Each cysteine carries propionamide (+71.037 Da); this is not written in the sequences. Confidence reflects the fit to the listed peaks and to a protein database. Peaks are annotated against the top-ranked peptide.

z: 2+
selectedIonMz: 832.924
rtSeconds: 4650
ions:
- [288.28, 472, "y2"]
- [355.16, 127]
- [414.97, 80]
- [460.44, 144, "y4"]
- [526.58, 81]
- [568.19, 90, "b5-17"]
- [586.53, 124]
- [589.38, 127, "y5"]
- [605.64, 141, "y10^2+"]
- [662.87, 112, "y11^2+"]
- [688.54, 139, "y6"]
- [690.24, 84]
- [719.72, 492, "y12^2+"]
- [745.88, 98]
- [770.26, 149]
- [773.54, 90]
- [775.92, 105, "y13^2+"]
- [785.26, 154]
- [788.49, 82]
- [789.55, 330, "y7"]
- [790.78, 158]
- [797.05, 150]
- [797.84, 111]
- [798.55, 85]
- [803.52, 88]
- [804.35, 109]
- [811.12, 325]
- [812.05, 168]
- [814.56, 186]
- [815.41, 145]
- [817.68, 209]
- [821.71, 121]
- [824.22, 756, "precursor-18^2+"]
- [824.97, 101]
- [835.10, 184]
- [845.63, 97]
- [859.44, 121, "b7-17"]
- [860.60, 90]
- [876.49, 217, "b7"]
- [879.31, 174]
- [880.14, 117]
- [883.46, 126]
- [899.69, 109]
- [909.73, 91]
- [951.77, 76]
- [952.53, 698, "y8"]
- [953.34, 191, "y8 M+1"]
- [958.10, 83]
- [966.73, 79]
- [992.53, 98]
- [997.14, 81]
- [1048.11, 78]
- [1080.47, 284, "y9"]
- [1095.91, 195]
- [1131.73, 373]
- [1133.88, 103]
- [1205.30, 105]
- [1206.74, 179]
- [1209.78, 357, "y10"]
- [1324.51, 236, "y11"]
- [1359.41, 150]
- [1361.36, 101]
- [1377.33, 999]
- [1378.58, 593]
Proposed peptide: NILDEKYTVEGDLR
ID confidence: 99%
Modifications: none | Formula: C72H117N19O26 | Intensity explained: 41% | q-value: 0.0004 | Measured neutral mass: 1663.833 Da

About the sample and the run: Sampled organism(s): Eubacterium maltosivorans. Sample details: material: cells; time: late exponential phase. Peptides were produced with trypsin as the protease. Fragment spectra were generated by CID and measured on LTQ Orbitrap. Fragment masses are of low resolution, good to about 0.5 m/z.